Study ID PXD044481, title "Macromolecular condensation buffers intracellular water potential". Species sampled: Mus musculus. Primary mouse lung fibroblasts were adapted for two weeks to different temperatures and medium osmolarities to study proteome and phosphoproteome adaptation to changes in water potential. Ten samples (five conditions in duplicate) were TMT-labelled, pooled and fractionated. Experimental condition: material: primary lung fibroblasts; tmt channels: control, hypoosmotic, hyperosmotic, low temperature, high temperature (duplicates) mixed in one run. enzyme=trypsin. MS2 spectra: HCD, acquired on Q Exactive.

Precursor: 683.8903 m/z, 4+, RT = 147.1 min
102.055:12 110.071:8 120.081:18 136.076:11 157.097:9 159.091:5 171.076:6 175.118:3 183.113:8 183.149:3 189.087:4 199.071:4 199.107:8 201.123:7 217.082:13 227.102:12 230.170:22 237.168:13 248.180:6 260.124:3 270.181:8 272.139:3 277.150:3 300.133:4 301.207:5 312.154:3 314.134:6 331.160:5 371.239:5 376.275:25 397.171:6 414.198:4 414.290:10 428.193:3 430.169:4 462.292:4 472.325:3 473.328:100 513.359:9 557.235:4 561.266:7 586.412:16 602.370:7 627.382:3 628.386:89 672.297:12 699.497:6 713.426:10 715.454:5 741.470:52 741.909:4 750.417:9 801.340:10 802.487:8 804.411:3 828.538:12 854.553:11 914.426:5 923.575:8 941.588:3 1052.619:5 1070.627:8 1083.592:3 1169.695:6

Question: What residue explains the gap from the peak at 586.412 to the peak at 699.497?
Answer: The spacing comes out at 113.085. That corresponds to leucine or isoleucine (L/I), residue mass 113.084.

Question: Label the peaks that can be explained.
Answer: {"376.275": "y1 +K(tmt)", "473.328": "y2 +P", "237.168": "y2²⁺", "586.412": "y3 +L", "699.497": "y4 +I", "828.538": "y5 +E", "301.207": "b1 +(tmt)-A", "414.290": "b2 +L", "513.359": "b3 +V", "628.386": "b4 +D", "741.470": "b5 +I", "854.553": "b6 +L", "941.588": "b7 +S", "1070.627": "b8 +E", "1169.695": "b9 +V", "923.575": "b7-H2O", "1052.619": "b8-H2O", "183.113": "internal LS-H2O", "189.087": "internal SE-CO", "199.071": "internal SE-H2O", "199.107": "internal PE-CO", "201.123": "internal LS", "217.082": "internal SE", "227.102": "internal PE", "314.134": "internal PES", "102.055": "imm E", "120.081": "imm F", "230.170": "intact tag"}

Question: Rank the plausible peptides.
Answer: (tmt)-ALVDILSEVPESM(ox)FQEILPK(tmt) 0.90

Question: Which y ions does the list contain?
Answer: y1, y2, y3, y4 and y5.